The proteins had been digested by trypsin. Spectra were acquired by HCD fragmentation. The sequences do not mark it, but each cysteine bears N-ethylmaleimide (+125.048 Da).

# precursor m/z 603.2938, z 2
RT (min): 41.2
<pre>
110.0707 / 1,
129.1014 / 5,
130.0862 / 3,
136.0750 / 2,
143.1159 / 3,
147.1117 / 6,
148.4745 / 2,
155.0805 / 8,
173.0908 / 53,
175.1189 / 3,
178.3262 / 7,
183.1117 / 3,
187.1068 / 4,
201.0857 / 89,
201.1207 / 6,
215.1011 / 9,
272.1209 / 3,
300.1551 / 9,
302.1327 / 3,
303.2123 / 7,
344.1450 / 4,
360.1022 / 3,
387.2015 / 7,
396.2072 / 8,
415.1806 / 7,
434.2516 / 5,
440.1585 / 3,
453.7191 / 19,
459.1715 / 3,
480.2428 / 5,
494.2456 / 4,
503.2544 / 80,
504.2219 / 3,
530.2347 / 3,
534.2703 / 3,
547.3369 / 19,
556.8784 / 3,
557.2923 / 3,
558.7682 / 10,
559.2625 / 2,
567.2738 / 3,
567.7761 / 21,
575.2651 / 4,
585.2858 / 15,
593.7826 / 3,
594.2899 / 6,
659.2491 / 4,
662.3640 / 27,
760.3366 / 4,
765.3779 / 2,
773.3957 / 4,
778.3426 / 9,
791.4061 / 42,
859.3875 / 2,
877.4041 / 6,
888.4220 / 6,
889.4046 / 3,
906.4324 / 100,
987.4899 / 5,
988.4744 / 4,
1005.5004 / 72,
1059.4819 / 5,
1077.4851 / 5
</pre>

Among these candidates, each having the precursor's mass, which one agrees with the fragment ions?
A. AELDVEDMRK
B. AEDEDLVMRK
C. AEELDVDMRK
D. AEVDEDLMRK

Answer: D
The b and y ion matches total 9 for A, 9 for B, 9 for C and 18 for D.

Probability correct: 0.99
Labelled peaks: {"y1-H2O": 129.1014, "y1-NH3": 130.0862, "y1": 147.1117, "a2": 173.0908, "VD-CO internal": 187.1068, "b2": 201.0857, "VD internal": 215.1011, "b3": 300.1551, "y2": 303.2123, "EVD internal": 344.1450, "DED internal": 360.1022, "y6-H2O++": 387.2015, "y6++": 396.2072, "b4": 415.1806, "y3": 434.2516, "y7++": 453.7191, "VDED internal": 459.1715, "y8-H2O++": 494.2456, "y8++": 503.2544, "b9++": 530.2347, "y4": 547.3369, "y9-H2O++": 558.7682, "y9-NH3++": 559.2625, "y9++": 567.7761, "precursor-H2O++": 594.2899, "b6": 659.2491, "y5": 662.3640, "y6-H2O": 773.3957, "y6": 791.4061, "y7-H2O": 888.4220, "y7-NH3": 889.4046, "y7": 906.4324, "y8-H2O": 987.4899, "y8-NH3": 988.4744, "y8": 1005.5004, "b9": 1059.4819}